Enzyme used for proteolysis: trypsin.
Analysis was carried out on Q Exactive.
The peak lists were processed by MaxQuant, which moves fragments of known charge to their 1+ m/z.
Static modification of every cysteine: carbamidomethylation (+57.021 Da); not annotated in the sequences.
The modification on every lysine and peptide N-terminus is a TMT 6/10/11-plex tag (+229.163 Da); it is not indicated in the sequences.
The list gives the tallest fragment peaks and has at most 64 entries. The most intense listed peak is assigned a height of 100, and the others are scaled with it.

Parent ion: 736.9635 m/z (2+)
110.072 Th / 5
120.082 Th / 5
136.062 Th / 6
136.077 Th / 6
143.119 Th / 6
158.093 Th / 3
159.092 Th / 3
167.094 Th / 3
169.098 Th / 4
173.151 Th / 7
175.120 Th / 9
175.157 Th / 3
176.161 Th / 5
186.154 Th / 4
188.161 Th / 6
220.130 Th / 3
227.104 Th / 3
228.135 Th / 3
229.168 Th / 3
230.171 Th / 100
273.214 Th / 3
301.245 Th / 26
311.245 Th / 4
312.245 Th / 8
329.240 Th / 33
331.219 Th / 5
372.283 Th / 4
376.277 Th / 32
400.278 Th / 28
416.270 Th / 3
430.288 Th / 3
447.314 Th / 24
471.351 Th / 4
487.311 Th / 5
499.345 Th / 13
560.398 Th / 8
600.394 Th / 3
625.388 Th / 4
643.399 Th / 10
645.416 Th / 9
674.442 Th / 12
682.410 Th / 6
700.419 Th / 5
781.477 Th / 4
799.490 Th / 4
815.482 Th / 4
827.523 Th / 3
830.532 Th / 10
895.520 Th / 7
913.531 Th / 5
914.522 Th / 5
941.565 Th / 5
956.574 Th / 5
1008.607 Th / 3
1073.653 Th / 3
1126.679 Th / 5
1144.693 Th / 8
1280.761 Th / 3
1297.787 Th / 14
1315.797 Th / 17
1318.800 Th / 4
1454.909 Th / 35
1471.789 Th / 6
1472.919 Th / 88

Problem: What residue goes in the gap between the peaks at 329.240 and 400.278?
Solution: Difference 71.038, in line with alanine (A) (residue mass 71.037).

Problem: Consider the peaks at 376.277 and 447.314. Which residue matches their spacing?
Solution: It works out to 71.037, which fits alanine (A) (residue mass 71.037).

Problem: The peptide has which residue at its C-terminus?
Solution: K, lysine.

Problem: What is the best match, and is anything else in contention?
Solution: VAVREELAK (prob. 99%)

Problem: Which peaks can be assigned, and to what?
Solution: intact tag at 230.171, a1 at 301.245, b1 at 329.240, a2 at 372.283, y1 at 376.277, b2 at 400.278, y2-NH3 at 430.288, y2 at 447.314, a3 at 471.351, b3 at 499.345, y3 at 560.398, b6-H2O at 895.520, b6 at 913.531, y6-H2O at 956.574, b7-H2O at 1008.607, y7 at 1073.653, y8-H2O at 1126.679, y8 at 1144.693, parent at 1472.919

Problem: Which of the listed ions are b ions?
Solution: b1, b2, b3 and b6.

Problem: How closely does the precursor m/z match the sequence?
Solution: The calculated m/z is 736.9637, so the error is -0.2 ppm.